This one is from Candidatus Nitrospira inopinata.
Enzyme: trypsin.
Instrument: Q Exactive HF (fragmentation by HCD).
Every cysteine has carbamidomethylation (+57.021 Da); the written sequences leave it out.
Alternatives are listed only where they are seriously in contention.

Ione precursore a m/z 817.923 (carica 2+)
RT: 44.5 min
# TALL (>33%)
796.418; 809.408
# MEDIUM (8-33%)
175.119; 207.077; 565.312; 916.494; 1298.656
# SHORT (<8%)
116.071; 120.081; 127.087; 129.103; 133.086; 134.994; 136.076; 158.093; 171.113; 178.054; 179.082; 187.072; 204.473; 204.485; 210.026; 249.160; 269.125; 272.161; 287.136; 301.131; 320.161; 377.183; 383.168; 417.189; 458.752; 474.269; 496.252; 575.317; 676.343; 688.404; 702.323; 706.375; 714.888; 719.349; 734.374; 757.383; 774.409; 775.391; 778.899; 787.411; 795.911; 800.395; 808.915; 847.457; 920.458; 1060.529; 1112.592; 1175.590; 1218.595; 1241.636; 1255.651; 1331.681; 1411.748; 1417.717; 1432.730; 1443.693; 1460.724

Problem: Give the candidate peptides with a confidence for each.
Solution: [Carbamyl]-YIGEGRPMITGLER
Probability: 90%

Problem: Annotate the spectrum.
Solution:
175.119  y(1)
474.269  y(4)
575.317  y(5)
688.404  y(6)
916.494  y(8)
458.752  y(8)(2+)
565.312  y(10)(2+)
714.888  y(13)(2+)
207.077  b(1)
320.161  b(2)
377.183  b(3)
719.349  b(6)
1060.529  b(9)
1218.595  b(11)
1331.681  b(12)
1460.724  b(13)
158.093  y(1)-17
287.136  y(2)-17
1112.592  y(10)-17
1241.636  y(11)-17
1298.656  y(12)-17
1411.748  y(13)-17
706.375  y(13)-17(2+)
702.323  b(6)-17
1443.693  b(13)-17
179.082  a(1)
1432.730  a(13)
808.915  precursor-18(2+)
809.408  precursor-17(2+)
171.113  int. IG
187.072  int. GE
272.161  int. ITG
136.076  immonium Y